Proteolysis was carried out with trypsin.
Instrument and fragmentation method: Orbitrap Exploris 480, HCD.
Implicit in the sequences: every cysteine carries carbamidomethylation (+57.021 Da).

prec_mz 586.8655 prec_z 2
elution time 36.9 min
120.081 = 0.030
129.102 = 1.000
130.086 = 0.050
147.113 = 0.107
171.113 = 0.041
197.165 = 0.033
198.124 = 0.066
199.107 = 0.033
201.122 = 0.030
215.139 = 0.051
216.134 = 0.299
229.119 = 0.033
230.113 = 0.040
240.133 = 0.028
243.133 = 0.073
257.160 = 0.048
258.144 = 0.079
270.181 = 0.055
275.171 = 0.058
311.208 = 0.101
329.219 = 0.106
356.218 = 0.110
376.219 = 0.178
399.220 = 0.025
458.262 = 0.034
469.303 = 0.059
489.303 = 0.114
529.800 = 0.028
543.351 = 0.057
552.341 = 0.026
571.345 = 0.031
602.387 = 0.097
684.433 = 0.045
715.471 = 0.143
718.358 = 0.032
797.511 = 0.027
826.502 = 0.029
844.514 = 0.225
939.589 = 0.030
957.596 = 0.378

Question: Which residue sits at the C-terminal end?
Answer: K, lysine.

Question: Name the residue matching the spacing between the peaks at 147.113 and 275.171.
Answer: That is a gap of 128.058, so it matches glutamine (Q) (residue mass 128.059).

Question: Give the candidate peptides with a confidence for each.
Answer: SKLELLLTQK, 99%

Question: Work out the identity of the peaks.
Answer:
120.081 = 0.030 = unassigned
129.102 = 1.000 = y_1-H2O
130.086 = 0.050 = y_1-NH3
147.113 = 0.107 = y_1
171.113 = 0.041 = unassigned
197.165 = 0.033 = unassigned
198.124 = 0.066 = b_2-H2O
199.107 = 0.033 = b_2-NH3
201.122 = 0.030 = unassigned
215.139 = 0.051 = internal-LT
216.134 = 0.299 = b_2
229.119 = 0.033 = unassigned
230.113 = 0.040 = internal-TQ
240.133 = 0.028 = unassigned
243.133 = 0.073 = internal-LE
257.160 = 0.048 = y_2-H2O
258.144 = 0.079 = y_2-NH3
270.181 = 0.055 = unassigned
275.171 = 0.058 = y_2
311.208 = 0.101 = b_3-H2O
329.219 = 0.106 = b_3
356.218 = 0.110 = internal-LEL
376.219 = 0.178 = y_3
399.220 = 0.025 = unassigned
458.262 = 0.034 = b_4
469.303 = 0.059 = internal-LELL
489.303 = 0.114 = y_4
529.800 = 0.028 = unassigned
543.351 = 0.057 = y_9^2
552.341 = 0.026 = unassigned
571.345 = 0.031 = b_5
602.387 = 0.097 = y_5
684.433 = 0.045 = b_6
715.471 = 0.143 = y_6
718.358 = 0.032 = unassigned
797.511 = 0.027 = b_7
826.502 = 0.029 = y_7-H2O
844.514 = 0.225 = y_7
939.589 = 0.030 = y_8-H2O
957.596 = 0.378 = y_8

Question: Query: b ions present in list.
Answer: b2, b3, b4, b5, b6 and b7.

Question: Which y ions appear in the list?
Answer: y1, y2, y3, y4, y5, y6, y7, y8 and y9.

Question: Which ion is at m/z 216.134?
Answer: m/z 216.134 is assigned as b_2, that is, the first 2 residues (SK), charge 1+.

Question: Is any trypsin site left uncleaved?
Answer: The sequence shows 1: after K2.